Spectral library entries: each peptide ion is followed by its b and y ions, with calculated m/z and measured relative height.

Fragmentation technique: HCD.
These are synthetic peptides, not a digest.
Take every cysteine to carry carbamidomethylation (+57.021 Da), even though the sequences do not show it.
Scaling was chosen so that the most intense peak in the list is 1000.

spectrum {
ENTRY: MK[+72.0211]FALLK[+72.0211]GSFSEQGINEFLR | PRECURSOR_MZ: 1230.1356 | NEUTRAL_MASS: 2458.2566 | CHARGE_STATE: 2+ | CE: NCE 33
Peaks
175.119 217 <y1>; 288.203 45 <y2>;
332.164 495 <b2>; 435.271 119 <y3>;
479.232 365 <b3>; 550.269 251 <b4>;
564.314 42 <y4>; 663.353 129 <b5>;
678.357 170 <y5>; 776.438 88 <b6>;
791.441 60 <y6>; 848.462 142 <y7>;
976.521 176 <y8>; 1105.564 94 <y9>;
1192.596 262 <y10>; 1339.664 210 <y11>;
1426.696 271 <y12>; 1483.718 1000 <y13>;
1683.834 451 <y14>; 1796.918 260 <y15>;
1910.002 89 <y16>; 1981.039 77 <y17>
}

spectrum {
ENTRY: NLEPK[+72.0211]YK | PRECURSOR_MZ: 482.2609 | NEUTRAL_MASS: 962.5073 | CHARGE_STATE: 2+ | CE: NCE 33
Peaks
147.113 120 <y1>; 228.134 308 <b2>;
304.176 72 <y4²⁺>; 310.176 146 <y2>;
357.177 135 <b3>; 409.208 277 <b6²⁺>;
510.292 157 <y3>; 607.345 1000 <y4>;
736.388 198 <y5>
}

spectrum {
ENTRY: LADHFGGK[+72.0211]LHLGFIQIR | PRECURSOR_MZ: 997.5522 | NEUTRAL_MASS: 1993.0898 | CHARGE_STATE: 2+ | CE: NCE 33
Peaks
175.119 331 <y1>; 288.203 118 <y2>;
416.262 230 <y3>; 437.214 370 <b4>;
529.346 114 <y4>; 584.283 307 <b5>;
641.304 92 <b6>; 676.414 107 <y5>;
705.914 117 <y12²⁺>; 733.436 536 <y6>;
779.449 281 <y13²⁺>; 846.520 433 <y7>;
847.978 575 <y14²⁺>; 898.442 278 <b8>;
905.492 198 <y15²⁺>; 983.578 574 <y8>;
1011.526 157 <b9>; 1096.663 493 <y9>;
1261.669 113 <b11>; 1296.779 85 <y10>;
1353.800 242 <y11>; 1410.822 1000 <y12>;
1557.890 502 <y13>
}

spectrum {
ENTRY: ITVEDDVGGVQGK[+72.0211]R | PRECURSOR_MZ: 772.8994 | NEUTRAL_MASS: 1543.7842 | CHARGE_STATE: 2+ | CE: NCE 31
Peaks
175.119 56 <y1>; 215.139 90 <b2>;
314.207 7 <b3>; 432.257 75 <y3>;
436.751 12 <y8²⁺>; 443.250 31 <b4>;
558.277 8 <b5>; 560.315 52 <y4>;
616.299 2 <y11²⁺>; 659.383 6 <y5>;
665.833 7 <y12²⁺>; 673.304 9 <b6>;
716.405 64 <y6>; 773.426 1000 <y7>;
872.495 68 <y8>; 886.415 3 <b9>;
985.484 1 <b10>; 987.522 49 <y9>;
1102.549 74 <y10>; 1231.591 106 <y11>;
1330.660 45 <y12>; 1431.707 16 <y13>
}

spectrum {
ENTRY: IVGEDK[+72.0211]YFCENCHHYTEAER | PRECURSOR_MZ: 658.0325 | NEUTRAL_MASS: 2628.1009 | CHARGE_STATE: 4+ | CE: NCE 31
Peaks
175.119 1000 <y1>; 213.160 637 <b2>;
270.181 115 <b3>; 303.148 105 <y5²⁺>;
304.162 19 <y2>; 375.199 289 <y3>;
399.224 66 <b4>; 453.209 47 <y7²⁺>;
504.241 159 <y4>; 521.739 86 <y8²⁺>;
639.254 17 <y14³⁺>; 657.290 77 <b10²⁺>;
658.775 211 <y10²⁺>; 744.302 55 <y16³⁺>;
752.310 57 <b17³⁺>; 768.352 290 <y6>;
839.346 50 <y19³⁺>; 877.430 13 <b7>;
905.411 159 <y7>; 931.385 31 <b14²⁺>;
1042.470 154 <y8>; 1115.949 70 <y16²⁺>;
1313.572 26 <b10>
}

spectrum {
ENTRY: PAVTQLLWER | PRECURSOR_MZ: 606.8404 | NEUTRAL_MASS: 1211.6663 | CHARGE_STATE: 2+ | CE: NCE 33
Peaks
169.097 1000 <b2>; 175.119 829 <y1>;
268.166 317 <b3>; 304.162 77 <y2>;
369.213 153 <b4>; 490.241 119 <y3>;
497.272 54 <b5>; 603.325 615 <y4>;
716.409 228 <y5>; 844.468 175 <y6>;
945.515 688 <y7>; 1044.584 570 <y8>;
1115.621 382 <y9>
}

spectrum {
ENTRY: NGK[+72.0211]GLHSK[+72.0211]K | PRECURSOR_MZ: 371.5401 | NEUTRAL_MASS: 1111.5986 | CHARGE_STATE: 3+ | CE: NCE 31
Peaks
147.113 859 <y1>; 172.072 85 <b2>;
215.108 15 <b4²⁺>; 271.650 14 <b5²⁺>;
286.164 1000 <y4²⁺>; 342.706 92 <y5²⁺>;
347.229 117 <y2>; 429.209 22 <b4>;
434.261 264 <y3>; 471.274 314 <y7²⁺>;
499.785 996 <y8²⁺>; 542.293 50 <b5>;
571.320 514 <y4>; 684.404 30 <y5>;
741.425 238 <y6>
}

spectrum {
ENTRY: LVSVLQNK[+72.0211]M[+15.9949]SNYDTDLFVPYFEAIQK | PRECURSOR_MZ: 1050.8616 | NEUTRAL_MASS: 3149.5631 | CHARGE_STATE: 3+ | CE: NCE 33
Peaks
147.113 28 <y1>; 213.160 155 <b2>;
275.171 73 <y2>; 300.192 157 <b3>;
388.255 61 <y3>; 399.260 103 <b4>;
459.293 138 <y4>; 477.785 9 <b8²⁺>;
498.263 108 <y8²⁺>; 512.344 71 <b5>;
547.798 10 <y9²⁺>; 551.302 7 <b9²⁺>;
588.335 80 <y5>; 640.403 56 <b6>;
651.840 6 <b11²⁺>; 733.371 47 <b12²⁺>;
735.404 151 <y6>; 754.446 26 <b7>;
790.885 8 <b13²⁺>; 841.409 14 <b14²⁺>;
843.425 5 <y14²⁺>; 898.467 94 <y7>;
898.922 4 <b15²⁺>; 954.562 77 <b8>;
995.520 1000 <y8>; 1094.588 237 <y9>;
1101.597 50 <b9>; 1188.629 16 <b10>;
1241.656 171 <y10>; 1302.672 32 <b11>;
1354.741 39 <y11>; 1465.736 25 <b12>;
1469.767 21 <y12>; 1570.815 12 <y13>;
1580.762 9 <b13>; 1685.842 11 <y14>;
1796.837 12 <b15>
}